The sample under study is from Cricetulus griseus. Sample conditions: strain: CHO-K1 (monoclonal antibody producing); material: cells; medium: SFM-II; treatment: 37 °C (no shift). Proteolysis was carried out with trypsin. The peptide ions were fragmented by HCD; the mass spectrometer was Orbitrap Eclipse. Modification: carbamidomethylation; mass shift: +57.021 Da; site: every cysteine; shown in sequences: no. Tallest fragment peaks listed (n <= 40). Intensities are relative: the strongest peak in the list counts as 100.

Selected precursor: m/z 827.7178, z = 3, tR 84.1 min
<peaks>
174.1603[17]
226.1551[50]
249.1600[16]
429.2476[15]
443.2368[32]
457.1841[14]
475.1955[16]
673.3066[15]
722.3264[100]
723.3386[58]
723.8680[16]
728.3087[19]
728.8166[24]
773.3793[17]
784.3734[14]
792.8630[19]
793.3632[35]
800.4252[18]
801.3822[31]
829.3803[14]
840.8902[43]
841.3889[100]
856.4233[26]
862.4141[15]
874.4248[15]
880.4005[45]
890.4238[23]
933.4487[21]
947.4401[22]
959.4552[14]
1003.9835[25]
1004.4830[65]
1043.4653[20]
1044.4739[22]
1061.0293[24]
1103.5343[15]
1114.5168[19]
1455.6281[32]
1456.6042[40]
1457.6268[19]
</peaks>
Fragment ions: 226.16: internal-PK; 457.18: b5-H2O; 475.20: b5; 722.33: y6; 728.31: y13²⁺; 728.82: y13²⁺ M+1; 784.37: b8-NH3; 792.86: b15-NH3²⁺; 793.36: y7; 801.38: b8; 840.89: y15²⁺; 880.40: y8; 890.42: y16²⁺; 947.44: y17²⁺; 1003.98: y18²⁺; 1043.47: y9; 1044.47: y9 M+1; 1114.52: y10; 1455.63: y13
Candidates, best first:
1. GGSCLLNVPKPDEAYSAPFCGNK (0.90)
PTMs: only the fixed ones | Formula: C107H165N29O35S2 | Calculated mass: 2480.1464 Da | Mass error: -6.0 ppm | Matched intensity: 50% | Backbone bonds with an ion: 10 of 22 | Order not shown by the fragments: G1-L5, P9-K10, P11-E13, P18-K23